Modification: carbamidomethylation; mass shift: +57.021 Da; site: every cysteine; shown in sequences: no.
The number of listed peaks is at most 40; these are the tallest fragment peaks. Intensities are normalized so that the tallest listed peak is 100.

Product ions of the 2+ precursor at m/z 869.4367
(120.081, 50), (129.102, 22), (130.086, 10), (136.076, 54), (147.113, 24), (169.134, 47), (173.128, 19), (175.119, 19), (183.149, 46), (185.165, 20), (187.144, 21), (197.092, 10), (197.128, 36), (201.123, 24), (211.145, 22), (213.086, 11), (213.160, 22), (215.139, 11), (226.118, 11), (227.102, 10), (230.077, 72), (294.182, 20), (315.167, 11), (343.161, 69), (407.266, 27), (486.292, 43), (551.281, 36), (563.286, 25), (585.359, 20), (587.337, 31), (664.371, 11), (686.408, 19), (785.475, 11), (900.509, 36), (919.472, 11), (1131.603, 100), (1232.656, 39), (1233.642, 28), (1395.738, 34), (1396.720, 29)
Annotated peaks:
y1: 147.113
y5: 551.281
y6: 664.371
y10: 1131.603
y11: 1232.656
b2: 230.077
b3: 343.161
y1-H2O: 129.102
y1-NH3: 130.086
a3: 315.167
int. PQ: 226.118
imm F: 120.081
imm Y: 136.076
Possible peptides:
- NDIYTPQELLGFAEK (0.99)
Monoisotopic mass: 1736.8621 Da
Intensity explained: 44%
Organism: Giardia intestinalis

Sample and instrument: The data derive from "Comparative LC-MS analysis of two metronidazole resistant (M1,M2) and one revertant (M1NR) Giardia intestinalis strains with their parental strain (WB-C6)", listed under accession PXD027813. The sample is from Giardia lamblia ATCC 50803. Sample conditions: material: trophozoite cells; medium: TYI-S-33; strain: WB-C6; genotype: parental, metronidazole sensitive. Proteolysis was carried out with trypsin. MS/MS on Q Exactive Plus, fragmentation by HCD.